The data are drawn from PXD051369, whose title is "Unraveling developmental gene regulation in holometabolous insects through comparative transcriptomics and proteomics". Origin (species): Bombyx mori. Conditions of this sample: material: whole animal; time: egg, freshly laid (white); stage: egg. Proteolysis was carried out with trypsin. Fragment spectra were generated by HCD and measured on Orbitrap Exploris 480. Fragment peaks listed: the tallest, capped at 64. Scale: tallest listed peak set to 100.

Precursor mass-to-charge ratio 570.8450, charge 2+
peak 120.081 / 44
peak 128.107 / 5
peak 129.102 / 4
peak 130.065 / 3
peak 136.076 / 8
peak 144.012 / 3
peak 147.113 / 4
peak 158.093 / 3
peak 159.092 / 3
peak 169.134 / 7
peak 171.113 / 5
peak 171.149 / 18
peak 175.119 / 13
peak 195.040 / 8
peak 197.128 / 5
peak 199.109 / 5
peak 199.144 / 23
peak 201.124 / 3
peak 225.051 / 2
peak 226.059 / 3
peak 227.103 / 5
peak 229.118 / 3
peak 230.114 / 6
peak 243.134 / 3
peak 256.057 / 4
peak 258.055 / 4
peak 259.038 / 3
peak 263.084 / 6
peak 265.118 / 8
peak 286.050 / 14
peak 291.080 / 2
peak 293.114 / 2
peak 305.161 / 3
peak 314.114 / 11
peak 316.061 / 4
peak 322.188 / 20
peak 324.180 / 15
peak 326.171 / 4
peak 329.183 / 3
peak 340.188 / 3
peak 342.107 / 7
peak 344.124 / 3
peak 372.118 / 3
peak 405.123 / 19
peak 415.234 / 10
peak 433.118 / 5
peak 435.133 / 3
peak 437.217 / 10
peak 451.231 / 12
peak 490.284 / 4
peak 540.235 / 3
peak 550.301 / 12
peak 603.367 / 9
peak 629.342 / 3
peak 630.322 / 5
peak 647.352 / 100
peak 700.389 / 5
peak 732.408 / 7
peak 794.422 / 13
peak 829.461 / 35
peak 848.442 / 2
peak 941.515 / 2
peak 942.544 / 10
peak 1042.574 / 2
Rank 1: VVLPELAMLR [0.99]
Molecular formula: C52H93N13O13S
Precursor mass error: +1.6 ppm
Matched intensity: 24%
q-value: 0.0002
Precursor neutral mass: 1139.675 Da
Labelled peaks: y1-NH3 at 158.093, a2 at 171.149, y1 at 175.119, b2 at 199.144, int. LPE at 340.188, y7²⁺ at 415.234, y4 at 490.284, y5 at 603.367, y6 at 732.408, y7 at 829.461, y8 at 942.544